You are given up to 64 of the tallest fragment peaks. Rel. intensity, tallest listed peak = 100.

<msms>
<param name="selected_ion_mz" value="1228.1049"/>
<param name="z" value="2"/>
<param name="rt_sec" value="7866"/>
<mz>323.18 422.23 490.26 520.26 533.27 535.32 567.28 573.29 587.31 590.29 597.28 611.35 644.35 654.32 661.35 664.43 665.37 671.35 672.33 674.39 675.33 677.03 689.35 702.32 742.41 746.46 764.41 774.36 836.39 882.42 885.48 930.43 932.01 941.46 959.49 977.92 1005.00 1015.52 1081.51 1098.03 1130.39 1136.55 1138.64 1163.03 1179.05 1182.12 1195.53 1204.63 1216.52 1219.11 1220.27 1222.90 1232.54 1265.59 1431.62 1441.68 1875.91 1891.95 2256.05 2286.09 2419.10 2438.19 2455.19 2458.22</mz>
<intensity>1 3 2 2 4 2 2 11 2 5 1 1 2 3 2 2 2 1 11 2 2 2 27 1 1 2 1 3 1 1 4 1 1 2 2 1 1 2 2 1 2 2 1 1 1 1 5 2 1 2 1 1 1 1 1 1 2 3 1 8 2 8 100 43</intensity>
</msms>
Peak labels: 535.32 = y4, 1195.53 = y10, 1441.68 = y12 +VF, 533.27 = b5, 590.29 = b6 +G, 689.35 = b7 +V, 885.48 = b9 +PV, 671.35 = b7-H2O, 672.33 = b7-NH3, 2455.19 = parent
Proposed peptide: AVTNFGVPVEVFDSEEAEIFQK
Match confidence: 90%
Mass error: -0.1 ppm | Bonds covered: 7 of 21 | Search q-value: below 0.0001 | Protein match: Bromodomain-containing protein 7 (BRD7, Q9NPI1) | Protein positions: 523-544

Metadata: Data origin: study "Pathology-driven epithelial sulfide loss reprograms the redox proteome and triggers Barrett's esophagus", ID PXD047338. The biological material was derived from Homo sapiens. Experimental condition: material: esophageal biopsy. Enzyme used for proteolysis: trypsin. MS used: timsTOF Pro 2.